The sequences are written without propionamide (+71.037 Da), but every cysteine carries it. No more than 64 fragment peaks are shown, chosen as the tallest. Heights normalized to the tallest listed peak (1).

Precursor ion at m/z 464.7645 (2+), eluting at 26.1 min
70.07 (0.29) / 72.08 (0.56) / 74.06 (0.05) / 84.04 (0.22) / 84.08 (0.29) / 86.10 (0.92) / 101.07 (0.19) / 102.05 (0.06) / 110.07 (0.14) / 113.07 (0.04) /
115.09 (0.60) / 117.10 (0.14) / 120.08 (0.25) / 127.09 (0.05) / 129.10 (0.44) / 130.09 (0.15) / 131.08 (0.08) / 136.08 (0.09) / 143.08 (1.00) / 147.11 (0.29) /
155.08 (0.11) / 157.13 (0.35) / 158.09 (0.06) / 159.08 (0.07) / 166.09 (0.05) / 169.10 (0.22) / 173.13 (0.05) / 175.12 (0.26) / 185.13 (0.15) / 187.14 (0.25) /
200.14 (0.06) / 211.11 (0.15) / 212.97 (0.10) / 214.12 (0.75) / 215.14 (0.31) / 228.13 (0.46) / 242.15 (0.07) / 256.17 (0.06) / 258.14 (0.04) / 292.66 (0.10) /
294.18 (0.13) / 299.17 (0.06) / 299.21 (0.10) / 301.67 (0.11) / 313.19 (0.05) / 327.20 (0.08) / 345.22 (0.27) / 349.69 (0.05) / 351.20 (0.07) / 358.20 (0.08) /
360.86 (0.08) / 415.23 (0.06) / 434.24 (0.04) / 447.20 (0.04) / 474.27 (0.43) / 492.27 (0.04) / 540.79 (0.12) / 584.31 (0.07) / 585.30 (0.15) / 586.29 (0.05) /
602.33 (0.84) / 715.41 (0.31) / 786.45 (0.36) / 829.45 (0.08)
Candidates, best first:
  AAALQEGLR	99%
Chemical formula: C39H69N13O13; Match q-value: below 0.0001; Protein's organism: Bos taurus; Order not shown by the fragments: G7-L8
Peak annotations: b2 = 143.08 | imm L/I = 86.10 | y5 = 602.33 | b3 = 214.12 | a2 = 115.09 | y4 = 474.27 | y7 = 786.45 | internal-AL-CO = 157.13 | y6 = 715.41 | y3 = 345.22 | y1 = 175.12 | imm E-H2O = 84.04 | imm Q = 101.07 | y5-NH3 = 585.30 | internal-AL = 185.13 | y5^2+ = 301.67 | y5-H2O^2+ = 292.66 | a4 = 299.21 | y6^2+ = 358.20 | b4 = 327.20 | internal-LQ = 242.15 | internal-AAL = 256.17 | imm E = 102.05 | y1-NH3 = 158.09 | y6-NH3^2+ = 349.69 | internal-ALQ = 313.19

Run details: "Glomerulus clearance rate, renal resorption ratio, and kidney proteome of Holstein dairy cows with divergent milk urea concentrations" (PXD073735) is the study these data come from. Species of origin: Bos taurus. Sample details: strain: German Holstein; material: kidney cortex and medulla; medium: total mixed ration, 15% crude protein. The sample was digested using trypsin. Instrument of acquisition: Q Exactive HF.